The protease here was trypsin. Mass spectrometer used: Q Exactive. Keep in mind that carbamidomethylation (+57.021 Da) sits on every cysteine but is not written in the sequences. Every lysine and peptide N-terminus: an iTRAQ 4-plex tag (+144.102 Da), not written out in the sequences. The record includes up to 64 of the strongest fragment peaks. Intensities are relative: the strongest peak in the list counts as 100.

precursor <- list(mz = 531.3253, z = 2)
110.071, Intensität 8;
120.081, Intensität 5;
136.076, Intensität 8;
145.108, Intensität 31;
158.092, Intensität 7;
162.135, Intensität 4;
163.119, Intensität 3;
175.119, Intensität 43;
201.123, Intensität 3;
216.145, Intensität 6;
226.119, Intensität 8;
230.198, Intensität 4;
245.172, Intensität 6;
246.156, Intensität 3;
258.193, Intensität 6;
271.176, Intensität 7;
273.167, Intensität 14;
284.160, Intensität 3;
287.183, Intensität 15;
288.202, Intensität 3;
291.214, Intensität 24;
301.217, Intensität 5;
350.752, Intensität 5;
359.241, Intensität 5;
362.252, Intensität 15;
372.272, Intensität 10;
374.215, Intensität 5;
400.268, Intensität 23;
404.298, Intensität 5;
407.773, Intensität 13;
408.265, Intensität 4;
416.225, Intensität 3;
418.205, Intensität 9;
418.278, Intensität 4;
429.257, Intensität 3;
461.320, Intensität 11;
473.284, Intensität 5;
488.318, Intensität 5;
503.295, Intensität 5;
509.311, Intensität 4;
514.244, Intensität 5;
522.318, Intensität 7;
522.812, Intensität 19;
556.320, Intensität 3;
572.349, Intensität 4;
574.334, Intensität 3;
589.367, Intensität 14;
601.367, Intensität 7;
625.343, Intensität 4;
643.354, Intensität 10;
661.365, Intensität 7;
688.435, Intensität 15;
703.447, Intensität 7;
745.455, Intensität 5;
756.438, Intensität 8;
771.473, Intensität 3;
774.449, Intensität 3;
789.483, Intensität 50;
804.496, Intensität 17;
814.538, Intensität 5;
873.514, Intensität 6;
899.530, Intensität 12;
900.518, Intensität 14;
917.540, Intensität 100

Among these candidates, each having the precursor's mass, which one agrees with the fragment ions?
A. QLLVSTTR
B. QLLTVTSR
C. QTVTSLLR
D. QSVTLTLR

Answer: C
b and y ions that find a matching peak: 3 for A, 3 for B, 12 for C and 5 for D.

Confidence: near certain, 99%
Peaks accounted for: 145.11 is intact tag, 158.09 is y1-NH3, 175.12 is y1, 245.17 is a1, 271.18 is y2-NH3, 273.17 is b1, 288.20 is y2, 374.22 is b2, 473.28 is b3, 488.32 is y4, 522.32 is prec-H2O++, 522.81 is prec-NH3++, 556.32 is b4-H2O, 574.33 is b4, 589.37 is y5, 643.35 is b5-H2O, 661.37 is b5, 688.44 is y6, 756.44 is b6-H2O, 771.47 is y7-H2O, 774.45 is b6, 789.48 is y7